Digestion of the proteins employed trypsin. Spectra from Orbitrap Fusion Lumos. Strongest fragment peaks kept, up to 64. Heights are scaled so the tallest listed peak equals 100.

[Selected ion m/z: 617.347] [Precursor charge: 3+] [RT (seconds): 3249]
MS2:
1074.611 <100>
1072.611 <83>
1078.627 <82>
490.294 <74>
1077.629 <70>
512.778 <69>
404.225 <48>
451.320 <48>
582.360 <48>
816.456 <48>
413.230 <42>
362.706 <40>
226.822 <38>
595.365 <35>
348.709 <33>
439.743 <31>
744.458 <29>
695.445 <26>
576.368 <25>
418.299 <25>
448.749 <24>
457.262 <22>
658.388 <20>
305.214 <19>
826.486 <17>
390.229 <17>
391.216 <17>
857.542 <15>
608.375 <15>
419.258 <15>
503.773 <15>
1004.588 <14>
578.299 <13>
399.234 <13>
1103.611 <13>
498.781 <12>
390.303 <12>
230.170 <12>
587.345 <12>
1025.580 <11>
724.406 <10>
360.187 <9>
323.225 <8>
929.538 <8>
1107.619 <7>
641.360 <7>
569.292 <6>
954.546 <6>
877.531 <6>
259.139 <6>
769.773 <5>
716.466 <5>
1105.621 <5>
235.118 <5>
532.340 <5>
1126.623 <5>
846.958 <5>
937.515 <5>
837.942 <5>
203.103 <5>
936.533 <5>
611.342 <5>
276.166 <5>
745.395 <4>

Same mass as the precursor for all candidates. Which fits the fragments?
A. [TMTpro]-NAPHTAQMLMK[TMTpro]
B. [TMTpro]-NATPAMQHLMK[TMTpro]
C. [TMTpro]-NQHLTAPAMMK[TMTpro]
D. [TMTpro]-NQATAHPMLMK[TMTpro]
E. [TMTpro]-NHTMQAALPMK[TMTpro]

Answer: A

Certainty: 0.99
Identified fragments: 451.320 y1 | 582.360 y2 | 695.445 y3 | 826.486 y4 | 954.546 y5 | 1025.580 y6 | 1126.623 y7 | 419.258 b1 | 490.294 b2 | 587.345 b3 | 724.406 b4 | 362.706 b4 2+ | 413.230 b5 2+ | 448.749 b6 2+ | 512.778 b7 2+ | 578.299 b8 2+ | 937.515 y5-NH3 | 404.225 b5-H2O 2+ | 439.743 b6-H2O 2+ | 503.773 b7-H2O 2+ | 569.292 b8-H2O 2+ | 611.342 p-H2O 3+ | 305.214 tag ion